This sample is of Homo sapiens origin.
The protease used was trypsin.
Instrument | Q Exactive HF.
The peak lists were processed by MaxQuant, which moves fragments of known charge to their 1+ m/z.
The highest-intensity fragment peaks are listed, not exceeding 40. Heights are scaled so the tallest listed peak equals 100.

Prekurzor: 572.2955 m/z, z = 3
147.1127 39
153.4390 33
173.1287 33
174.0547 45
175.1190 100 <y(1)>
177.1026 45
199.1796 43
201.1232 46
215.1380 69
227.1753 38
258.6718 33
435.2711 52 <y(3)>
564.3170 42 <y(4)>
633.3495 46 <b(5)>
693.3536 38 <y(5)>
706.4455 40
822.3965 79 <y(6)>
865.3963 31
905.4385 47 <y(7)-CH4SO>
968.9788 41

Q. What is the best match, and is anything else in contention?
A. {"IKDYLLM(+15.99)EEEFIR": "confident"}

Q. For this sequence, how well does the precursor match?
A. With a calculated m/z of 572.2955, the error comes to -0.1 ppm.

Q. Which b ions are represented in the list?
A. b5.

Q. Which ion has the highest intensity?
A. The signal at m/z 175.1190 is annotated y(1): the last residue (R), charge 1+.

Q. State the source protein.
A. 26S proteasome regulatory subunit 4 (PSMC1, P62191), residues 68 to 80.